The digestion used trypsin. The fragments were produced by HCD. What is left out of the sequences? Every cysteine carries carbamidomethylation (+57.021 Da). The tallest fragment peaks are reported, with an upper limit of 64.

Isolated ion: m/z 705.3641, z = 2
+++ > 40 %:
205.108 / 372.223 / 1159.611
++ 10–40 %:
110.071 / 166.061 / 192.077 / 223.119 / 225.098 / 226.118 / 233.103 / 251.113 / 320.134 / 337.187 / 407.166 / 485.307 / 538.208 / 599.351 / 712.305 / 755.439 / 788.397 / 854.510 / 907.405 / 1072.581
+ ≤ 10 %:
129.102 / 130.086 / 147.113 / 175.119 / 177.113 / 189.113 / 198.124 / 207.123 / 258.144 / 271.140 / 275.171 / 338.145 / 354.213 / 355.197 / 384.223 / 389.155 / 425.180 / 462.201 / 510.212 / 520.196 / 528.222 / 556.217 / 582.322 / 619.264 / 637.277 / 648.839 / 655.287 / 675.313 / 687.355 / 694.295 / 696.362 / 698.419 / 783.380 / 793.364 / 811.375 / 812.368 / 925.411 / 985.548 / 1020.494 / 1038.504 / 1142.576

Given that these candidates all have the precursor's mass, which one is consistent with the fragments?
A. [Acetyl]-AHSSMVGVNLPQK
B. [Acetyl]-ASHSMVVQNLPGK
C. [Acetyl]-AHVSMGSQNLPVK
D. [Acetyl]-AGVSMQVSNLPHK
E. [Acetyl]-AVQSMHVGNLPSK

Option A. The matched b and y ions number 21 for A, 10 for B, 6 for C, 2 for D and 2 for E.

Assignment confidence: confident, 99%
Annotation: y3+ at 372.223, y11+ at 1159.611, PQ internal at 226.118, b2-H2O+ at 233.103, b2+ at 251.113, y7+ at 755.439, immonium H at 110.071, b5-H2O+ at 538.208, a2+ at 223.119, b3-H2O+ at 320.134, y4+ at 485.307, y8+ at 854.510, b7+ at 712.305, y10+ at 1072.581, b4-H2O+ at 407.166, b9-H2O+ at 907.405, y5+ at 599.351, HS internal at 225.098, y9+ at 985.548, y2+ at 275.171, b6-H2O+ at 637.277, y2-NH3+ at 258.144, b9+ at 925.411, b4+ at 425.180, b5+ at 556.217, b10-H2O+ at 1020.494, y1-H2O+ at 129.102, y12++ at 648.839, b8+ at 811.375, b8-H2O+ at 793.364, b3+ at 338.145, y1+ at 147.113, GVN internal at 271.140, PQ-CO internal at 198.124, b6+ at 655.287, y3-H2O+ at 354.213, y3-NH3+ at 355.197, a8+ at 783.380, b7-H2O+ at 694.295, GVNL internal at 384.223, precursor-H2O++ at 696.362, a5+ at 528.222, y6+ at 698.419, y11-NH3+ at 1142.576, y1-NH3+ at 130.086, b10+ at 1038.504, y5-NH3+ at 582.322